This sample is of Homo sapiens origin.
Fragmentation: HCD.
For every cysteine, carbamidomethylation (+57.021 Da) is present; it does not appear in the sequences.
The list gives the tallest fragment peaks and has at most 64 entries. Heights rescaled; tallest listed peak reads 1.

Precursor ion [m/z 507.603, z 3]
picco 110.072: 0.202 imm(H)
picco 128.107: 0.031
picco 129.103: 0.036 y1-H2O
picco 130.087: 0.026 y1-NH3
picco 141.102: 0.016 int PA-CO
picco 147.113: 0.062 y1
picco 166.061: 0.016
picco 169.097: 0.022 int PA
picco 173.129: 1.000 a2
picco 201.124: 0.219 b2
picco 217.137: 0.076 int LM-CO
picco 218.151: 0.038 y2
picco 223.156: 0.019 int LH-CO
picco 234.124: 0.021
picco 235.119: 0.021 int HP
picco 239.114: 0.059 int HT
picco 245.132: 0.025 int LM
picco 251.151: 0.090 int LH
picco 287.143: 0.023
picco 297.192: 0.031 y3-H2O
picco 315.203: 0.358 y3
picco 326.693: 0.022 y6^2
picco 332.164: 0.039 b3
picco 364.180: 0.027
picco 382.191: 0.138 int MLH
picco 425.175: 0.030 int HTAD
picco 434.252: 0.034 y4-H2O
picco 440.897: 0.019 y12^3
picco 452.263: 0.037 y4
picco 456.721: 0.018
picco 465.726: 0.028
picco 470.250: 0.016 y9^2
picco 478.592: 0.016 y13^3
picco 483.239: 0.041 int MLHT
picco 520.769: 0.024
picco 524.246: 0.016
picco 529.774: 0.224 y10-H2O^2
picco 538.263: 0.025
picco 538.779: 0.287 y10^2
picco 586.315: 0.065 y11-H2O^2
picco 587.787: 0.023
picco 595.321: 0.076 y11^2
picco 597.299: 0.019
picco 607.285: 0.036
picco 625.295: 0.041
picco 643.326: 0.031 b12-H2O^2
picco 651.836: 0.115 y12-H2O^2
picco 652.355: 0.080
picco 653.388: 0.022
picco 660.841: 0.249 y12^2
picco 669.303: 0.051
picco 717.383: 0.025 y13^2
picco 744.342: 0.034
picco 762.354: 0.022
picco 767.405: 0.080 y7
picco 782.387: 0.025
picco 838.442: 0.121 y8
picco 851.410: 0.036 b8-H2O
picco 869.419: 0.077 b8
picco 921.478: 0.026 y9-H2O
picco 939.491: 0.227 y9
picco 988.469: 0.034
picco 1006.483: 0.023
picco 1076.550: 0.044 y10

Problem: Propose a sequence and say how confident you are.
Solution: SLMLHTADISHPAK, 0.99